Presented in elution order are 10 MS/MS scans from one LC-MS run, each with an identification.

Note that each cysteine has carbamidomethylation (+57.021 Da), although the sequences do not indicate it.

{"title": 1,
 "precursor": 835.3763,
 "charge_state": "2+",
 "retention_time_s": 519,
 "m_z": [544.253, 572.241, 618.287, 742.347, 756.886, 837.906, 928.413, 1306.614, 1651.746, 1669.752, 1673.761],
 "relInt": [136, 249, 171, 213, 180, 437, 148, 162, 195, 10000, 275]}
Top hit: FSEAHGISGHEDEVR
How sure: fairly confident, 90%
Lower-ranked matches: none
Labelled peaks:
b5	572.241
y11²⁺	618.287
b7	742.347
y8	928.413
y12	1306.614
p	1669.752

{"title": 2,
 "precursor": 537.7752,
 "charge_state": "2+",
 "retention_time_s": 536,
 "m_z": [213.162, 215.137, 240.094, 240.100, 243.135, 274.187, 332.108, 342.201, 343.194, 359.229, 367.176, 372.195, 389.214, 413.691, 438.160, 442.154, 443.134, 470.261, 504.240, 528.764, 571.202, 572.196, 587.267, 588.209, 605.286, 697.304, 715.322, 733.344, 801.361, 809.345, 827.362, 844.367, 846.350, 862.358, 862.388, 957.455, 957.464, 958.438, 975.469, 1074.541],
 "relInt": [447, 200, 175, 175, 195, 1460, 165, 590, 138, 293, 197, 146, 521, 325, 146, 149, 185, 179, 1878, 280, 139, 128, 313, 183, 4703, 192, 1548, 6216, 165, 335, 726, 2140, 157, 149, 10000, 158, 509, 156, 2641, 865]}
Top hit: VLEQTDDVR
How sure: confident, 99%
Lower-ranked matches: none
Labelled peaks:
b2	213.162
LE-CO internal	215.137
LE internal	243.135
y2	274.187
TDD internal	332.108
b3	342.201
y6²⁺	367.176
y3	389.214
b4	470.261
y4	504.240
p-H2O²⁺	528.764
y5	605.286
y6	733.344
b7	801.361
y7	862.388
y8-H2O	957.464
y8-NH3	958.438
y8	975.469
p	1074.541

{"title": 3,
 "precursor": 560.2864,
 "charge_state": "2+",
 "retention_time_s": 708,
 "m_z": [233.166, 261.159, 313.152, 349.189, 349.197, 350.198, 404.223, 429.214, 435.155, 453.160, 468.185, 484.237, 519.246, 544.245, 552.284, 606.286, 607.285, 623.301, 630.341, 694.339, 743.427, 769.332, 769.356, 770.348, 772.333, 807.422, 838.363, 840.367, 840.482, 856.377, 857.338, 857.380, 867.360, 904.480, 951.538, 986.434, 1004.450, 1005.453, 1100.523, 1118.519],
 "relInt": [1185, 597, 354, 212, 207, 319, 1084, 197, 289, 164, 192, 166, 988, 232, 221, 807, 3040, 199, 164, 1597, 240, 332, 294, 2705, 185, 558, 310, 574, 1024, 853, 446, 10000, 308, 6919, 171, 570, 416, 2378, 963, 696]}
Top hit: TNPIAM(+15.99)DTIK
How sure: fairly confident, 90%
Lower-ranked matches: none
Labelled peaks:
b3	313.152
y7²⁺	404.223
PIAM(+15.99) internal	429.214
AM(+15.99)DT internal	435.155
PIAM(+15.99)D internal	544.245
y5-NH3	606.286
y5	623.301
y6-CH4SO	630.341
y6	694.339
y7-CH4SO	743.427
y7	807.422
y8-CH4SO	840.482
y8	904.480

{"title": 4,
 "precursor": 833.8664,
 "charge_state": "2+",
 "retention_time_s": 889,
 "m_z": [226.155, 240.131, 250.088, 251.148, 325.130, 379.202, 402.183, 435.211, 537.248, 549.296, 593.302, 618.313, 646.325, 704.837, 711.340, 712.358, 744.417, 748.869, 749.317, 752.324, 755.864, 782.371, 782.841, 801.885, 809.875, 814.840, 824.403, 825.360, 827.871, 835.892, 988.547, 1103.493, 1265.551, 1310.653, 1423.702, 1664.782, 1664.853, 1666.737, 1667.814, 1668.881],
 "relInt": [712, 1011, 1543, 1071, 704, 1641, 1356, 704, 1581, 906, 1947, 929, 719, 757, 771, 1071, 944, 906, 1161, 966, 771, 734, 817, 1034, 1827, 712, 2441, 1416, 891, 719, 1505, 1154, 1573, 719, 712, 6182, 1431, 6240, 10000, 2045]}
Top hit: GICAYYDQM(+15.99)AVMTK
How sure: fairly confident, 90%
Lower-ranked matches: none
Labelled peaks:
y3	379.202
b4	402.183
y5	549.296
y7	824.403
p-NH3²⁺	825.360
y10	1265.551
p	1666.737

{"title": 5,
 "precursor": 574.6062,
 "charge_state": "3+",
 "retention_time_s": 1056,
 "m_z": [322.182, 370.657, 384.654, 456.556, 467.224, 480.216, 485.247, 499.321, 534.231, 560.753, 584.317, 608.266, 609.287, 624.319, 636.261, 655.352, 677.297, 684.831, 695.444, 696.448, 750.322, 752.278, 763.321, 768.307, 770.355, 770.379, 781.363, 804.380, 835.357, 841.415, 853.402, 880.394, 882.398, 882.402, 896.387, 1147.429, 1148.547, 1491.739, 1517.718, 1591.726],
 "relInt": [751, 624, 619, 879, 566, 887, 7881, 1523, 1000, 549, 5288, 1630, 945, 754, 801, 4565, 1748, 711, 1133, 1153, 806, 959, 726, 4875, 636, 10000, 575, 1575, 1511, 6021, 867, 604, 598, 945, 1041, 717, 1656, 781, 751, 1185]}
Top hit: NDLHQCIADAVYFR
How sure: confident, 99%
Lower-ranked matches: none
Labelled peaks:
y2	322.182
b6²⁺	384.654
b4	480.216
y3	485.247
b9²⁺	534.231
y4	584.317
b5	608.266
y5	655.352
b6	768.307
y6	770.379
y13²⁺	804.380
y7	841.415

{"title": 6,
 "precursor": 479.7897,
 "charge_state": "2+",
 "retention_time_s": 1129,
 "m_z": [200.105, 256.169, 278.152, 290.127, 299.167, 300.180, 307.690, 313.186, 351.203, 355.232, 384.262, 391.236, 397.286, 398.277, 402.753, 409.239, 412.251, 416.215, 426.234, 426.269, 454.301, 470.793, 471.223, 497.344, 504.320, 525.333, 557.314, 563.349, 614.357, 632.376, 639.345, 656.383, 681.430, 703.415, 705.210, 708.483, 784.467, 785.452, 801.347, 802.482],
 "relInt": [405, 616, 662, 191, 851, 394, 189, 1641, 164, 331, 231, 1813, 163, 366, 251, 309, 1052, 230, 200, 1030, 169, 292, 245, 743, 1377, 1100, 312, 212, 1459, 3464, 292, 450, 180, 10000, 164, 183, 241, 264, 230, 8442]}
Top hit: GVVAQLLMK
How sure: confident, 99%
Lower-ranked matches: none
Labelled peaks:
y2	278.152
AQL internal	313.186
QLL internal	355.232
y3	391.236
VAQL internal	412.251
AQLL internal	426.269
y4	504.320
y5	632.376
b7	681.430
y6	703.415
y7-NH3	785.452
y7	802.482

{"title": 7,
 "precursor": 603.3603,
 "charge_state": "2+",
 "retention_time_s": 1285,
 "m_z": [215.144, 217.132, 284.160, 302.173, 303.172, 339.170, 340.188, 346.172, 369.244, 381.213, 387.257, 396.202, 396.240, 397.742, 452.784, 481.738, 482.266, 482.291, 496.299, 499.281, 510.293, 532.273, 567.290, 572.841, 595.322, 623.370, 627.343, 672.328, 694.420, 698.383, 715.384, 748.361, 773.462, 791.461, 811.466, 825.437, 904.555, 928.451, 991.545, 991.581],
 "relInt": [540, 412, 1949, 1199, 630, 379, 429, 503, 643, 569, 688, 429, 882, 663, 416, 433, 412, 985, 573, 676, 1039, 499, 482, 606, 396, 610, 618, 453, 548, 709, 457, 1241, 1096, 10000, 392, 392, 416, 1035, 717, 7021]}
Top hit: TISLPAIYSIK
How sure: confident, 99%
Lower-ranked matches: none
Labelled peaks:
b2	215.144
b3-H2O	284.160
b3	302.173
y7²⁺	396.240
y8²⁺	452.784
y9²⁺	496.299
y4	510.293
y5	623.370
y6	694.420
y7-H2O	773.462
y7	791.461
y8	904.555
y9	991.581
Likely interfering peptide: AAQGSLIGIAAGQSFGSFK (3+, m/z 603.98): y3 381.213, b8 698.383, b9 811.466, y9 928.451

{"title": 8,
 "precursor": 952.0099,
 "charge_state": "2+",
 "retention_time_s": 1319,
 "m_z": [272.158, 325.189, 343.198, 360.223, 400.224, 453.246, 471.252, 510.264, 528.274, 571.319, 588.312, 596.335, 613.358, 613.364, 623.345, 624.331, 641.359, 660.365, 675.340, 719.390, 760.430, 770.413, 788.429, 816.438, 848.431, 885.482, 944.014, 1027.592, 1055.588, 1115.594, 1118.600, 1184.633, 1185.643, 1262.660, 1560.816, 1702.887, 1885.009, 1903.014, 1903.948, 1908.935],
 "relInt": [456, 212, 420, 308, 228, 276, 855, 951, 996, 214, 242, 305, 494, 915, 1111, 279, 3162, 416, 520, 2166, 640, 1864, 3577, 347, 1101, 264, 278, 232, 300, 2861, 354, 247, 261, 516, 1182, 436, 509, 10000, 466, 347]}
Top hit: SLAAQGLFPAVEPLSSTSK
How sure: confident, 99%
Lower-ranked matches: none
Labelled peaks:
b3	272.158
b4-H2O	325.189
b4	343.198
b5-H2O	453.246
b5	471.252
b6-H2O	510.264
b6	528.274
a7	613.364
b7-H2O	623.345
b7-NH3	624.331
b7	641.359
y7	719.390
a8	760.430
b8-H2O	770.413
b8	788.429
y16²⁺	816.438
y8	848.431
b9	885.482
a11	1027.592
b11	1055.588
y11	1115.594
b12	1184.633
b12 13C	1185.643
y12	1262.660
y15	1560.816
y17	1702.887
p	1903.014

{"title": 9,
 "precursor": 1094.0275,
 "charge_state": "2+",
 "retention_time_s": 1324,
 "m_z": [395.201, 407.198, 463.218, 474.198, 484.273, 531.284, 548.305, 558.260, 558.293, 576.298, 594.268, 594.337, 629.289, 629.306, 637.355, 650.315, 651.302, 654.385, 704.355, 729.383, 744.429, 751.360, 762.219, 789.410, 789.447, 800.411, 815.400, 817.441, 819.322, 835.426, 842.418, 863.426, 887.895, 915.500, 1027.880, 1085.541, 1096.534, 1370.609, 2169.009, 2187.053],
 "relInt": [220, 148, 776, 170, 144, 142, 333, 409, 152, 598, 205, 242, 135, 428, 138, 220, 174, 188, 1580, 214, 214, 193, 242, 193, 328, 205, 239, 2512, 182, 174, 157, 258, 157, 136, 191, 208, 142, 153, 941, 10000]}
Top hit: LGYELQLPANMDNVAYYGR
How sure: fairly confident, 90%
Lower-ranked matches: none
Labelled peaks:
y3	395.201
b4	463.218
ELQL internal	484.273
a5	548.305
y4	558.260
b5-H2O	558.293
b5	576.298
y5	629.306
b6	704.355
a7	789.447
b7-NH3	800.411
b7	817.441
y7	842.418
y12	1370.609
p	2187.053

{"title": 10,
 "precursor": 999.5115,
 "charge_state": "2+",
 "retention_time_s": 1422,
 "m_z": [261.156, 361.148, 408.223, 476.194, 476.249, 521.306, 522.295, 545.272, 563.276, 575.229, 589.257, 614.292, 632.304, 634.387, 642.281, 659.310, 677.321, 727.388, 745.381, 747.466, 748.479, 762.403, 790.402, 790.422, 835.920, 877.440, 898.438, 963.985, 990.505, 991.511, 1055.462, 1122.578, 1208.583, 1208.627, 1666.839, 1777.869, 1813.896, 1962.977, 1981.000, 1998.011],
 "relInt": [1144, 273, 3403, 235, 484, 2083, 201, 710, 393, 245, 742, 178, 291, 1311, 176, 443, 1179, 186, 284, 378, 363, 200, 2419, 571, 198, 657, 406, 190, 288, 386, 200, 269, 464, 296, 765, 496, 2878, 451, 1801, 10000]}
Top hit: AIFGSSNLSDSGDLLIFNK
How sure: confident, 99%
Lower-ranked matches: none
Labelled peaks:
y2	261.156
y3	408.223
b5	476.249
y4	521.306
b6-H2O	545.272
b6	563.276
y5	634.387
b7-H2O	659.310
b7	677.321
y6	747.466
b8	790.402
b9	877.440
y17-H2O²⁺	898.438
y18²⁺	963.985
p-H2O²⁺	990.505
y11	1208.627
y16	1666.839
y17	1813.896
p	1998.011

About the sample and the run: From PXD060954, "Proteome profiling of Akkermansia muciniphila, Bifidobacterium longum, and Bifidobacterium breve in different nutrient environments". In terms of species, the sample is from Akkermansia muciniphila ATCC BAA-835. Conditions of this sample: strain: ATCC BAA-835; treatment: monoculture; medium: BHI base medium; material: cell pellet; time: 24 h. Proteins were digested with trypsin. Spectra from timsTOF Pro.